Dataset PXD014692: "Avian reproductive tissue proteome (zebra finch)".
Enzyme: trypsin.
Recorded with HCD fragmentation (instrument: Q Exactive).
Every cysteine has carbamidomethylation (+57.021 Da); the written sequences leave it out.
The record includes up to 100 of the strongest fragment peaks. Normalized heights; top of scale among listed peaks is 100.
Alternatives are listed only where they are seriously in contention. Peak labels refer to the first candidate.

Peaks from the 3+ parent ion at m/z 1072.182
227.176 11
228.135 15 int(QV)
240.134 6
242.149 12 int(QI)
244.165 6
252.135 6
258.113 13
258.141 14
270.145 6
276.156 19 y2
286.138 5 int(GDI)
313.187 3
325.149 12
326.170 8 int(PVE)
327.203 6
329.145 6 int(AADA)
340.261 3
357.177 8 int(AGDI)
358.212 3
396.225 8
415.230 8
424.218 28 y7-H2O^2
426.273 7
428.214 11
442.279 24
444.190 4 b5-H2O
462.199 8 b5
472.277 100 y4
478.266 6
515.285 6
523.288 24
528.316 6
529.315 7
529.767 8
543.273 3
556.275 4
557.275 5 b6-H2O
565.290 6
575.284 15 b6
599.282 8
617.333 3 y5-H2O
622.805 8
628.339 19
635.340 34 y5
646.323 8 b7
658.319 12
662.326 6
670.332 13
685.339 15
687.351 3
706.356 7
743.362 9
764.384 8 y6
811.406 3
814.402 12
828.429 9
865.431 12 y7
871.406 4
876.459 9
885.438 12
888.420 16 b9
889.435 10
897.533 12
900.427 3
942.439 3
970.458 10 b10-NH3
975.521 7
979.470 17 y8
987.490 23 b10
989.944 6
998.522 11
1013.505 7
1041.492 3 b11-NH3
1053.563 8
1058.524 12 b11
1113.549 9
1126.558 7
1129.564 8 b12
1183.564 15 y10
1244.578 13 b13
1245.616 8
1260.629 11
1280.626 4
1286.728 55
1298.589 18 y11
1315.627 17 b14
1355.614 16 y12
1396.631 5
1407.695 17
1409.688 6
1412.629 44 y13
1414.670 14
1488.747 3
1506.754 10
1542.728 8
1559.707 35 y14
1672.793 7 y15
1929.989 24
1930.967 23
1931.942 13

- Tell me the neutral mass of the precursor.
  First m/z − 1.00728, then × 3: 3213.524 Da.

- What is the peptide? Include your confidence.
  1. AFAGDIANQVAADAVQIFGGN[Deamidated]GFNTEYPVEK (prob. 99%)